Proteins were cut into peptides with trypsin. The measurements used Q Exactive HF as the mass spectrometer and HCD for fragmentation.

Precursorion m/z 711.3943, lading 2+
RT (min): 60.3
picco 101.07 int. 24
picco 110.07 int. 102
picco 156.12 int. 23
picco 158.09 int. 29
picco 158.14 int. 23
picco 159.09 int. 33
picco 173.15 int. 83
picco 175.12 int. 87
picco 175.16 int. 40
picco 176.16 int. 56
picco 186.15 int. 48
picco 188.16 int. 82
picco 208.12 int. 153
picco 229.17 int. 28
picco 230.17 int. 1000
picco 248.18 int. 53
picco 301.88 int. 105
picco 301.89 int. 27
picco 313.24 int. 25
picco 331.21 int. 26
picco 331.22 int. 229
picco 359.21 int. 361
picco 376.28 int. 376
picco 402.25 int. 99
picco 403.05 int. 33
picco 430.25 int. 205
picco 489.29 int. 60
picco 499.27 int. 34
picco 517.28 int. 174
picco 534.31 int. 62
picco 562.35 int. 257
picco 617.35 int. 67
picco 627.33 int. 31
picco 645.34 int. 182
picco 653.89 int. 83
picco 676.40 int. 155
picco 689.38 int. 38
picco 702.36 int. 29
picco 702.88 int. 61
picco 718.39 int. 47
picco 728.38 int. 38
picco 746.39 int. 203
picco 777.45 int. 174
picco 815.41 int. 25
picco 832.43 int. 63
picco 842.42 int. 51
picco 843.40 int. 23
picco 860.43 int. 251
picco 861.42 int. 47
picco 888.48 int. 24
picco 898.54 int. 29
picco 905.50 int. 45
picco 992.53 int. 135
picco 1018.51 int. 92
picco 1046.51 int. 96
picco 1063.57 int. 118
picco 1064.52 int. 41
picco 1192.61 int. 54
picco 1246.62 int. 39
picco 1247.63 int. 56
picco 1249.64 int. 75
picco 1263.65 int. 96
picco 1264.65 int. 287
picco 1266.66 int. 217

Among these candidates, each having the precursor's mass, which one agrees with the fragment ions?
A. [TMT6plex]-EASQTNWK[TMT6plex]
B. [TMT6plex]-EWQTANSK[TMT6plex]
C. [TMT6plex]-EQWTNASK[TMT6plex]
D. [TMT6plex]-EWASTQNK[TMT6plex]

Answer: A
Matched b and y ion counts: 14 for A, 4 for B, 4 for C and 4 for D.

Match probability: 99%
Matched peaks: 101.07 (Imm-Q), 159.09 (Imm-W), 230.17 (cleaved tag), 331.22 (a1), 359.21 (b1), 376.28 (y1), 402.25 (a2), 430.25 (b2), 489.29 (a3), 499.27 (b3-H2O), 517.28 (b3), 562.35 (y2), 617.35 (a4), 627.33 (b4-H2O), 645.34 (b4), 676.40 (y3), 702.88 (precursor-NH3^2), 718.39 (a5), 728.38 (b5-H2O), 746.39 (b5), 777.45 (y4), 832.43 (a6), 842.42 (b6-H2O), 843.40 (b6-NH3), 860.43 (b6), 888.48 (y5-NH3), 905.50 (y5), 992.53 (y6), 1018.51 (a7), 1046.51 (b7), 1063.57 (y7)